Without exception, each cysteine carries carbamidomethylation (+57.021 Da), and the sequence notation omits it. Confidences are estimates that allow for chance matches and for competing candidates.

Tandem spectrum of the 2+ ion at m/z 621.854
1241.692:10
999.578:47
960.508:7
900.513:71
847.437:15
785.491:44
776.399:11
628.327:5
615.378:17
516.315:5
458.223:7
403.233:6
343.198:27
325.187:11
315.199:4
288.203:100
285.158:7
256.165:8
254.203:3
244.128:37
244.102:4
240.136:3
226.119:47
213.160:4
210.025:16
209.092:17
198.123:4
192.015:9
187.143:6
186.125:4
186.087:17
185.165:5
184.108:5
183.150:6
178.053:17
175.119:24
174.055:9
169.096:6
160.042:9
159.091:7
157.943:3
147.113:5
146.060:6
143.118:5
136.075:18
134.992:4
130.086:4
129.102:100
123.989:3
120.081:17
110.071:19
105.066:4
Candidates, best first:
* DKVDGIVLDLR, 99%
Modified residues: none; Elemental formula: C54H95N15O18; Theoretical neutral mass: 1241.6980 Da; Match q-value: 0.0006; Residues whose order the peaks leave open: D1-K2, G5-I6
Assigned peaks: 175.119 (y1) | 185.165 (int IV-CO) | 213.160 (int IV) | 226.119 (b2-H2O) | 244.128 (b2) | 288.203 (y2) | 315.199 (a3) | 325.187 (b3-H2O) | 343.198 (b3) | 403.233 (y3) | 458.223 (b4) | 516.315 (y4) | 615.378 (y5) | 628.327 (b6) | 785.491 (y7) | 900.513 (y8) | 999.578 (y9)

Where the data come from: Digest: trypsin. Instrument = Orbitrap Fusion. Charge deconvolution was applied to those fragments whose charge was readable.